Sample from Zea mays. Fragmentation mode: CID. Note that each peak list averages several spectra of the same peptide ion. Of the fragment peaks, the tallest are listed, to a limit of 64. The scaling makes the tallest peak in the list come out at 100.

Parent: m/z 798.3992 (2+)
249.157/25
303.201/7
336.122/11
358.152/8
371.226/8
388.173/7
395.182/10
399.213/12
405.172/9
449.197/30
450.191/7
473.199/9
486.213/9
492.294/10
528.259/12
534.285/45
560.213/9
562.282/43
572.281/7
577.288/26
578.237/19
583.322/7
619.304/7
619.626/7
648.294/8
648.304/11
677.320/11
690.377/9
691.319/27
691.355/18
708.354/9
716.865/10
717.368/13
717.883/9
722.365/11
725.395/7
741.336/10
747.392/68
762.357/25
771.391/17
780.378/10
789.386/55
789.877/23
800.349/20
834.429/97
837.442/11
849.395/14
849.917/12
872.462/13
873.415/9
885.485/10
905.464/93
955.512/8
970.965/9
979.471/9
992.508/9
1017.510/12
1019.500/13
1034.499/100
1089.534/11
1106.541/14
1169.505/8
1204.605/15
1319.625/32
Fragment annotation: a2 249.157, b4 449.197, a5 534.285, b5 562.282, y5 577.288, y6 690.377, b6 691.319, y14-NH3²⁺ 708.354, y14²⁺ 716.865, y14²⁺ iso1 717.368, y7 747.392, b7 762.357, prec-H2O²⁺ 789.386, prec-NH3²⁺ 789.877, y8 834.429, b8 849.395, y9 905.464, b10 1019.500, y10 1034.499, b11 1106.541, y12 1204.605, y13 1319.625
Proposed sequence: YLDGLEASGLSDLSR [99%]
PTMs: none
Chemical formula: C68H110N18O26
Calculated monoisotopic mass: 1594.7839 Da
Matched intensity: 65%
Backbone bonds with an ion: 11 of 14
Order not fixed by the main ion series: D12-R15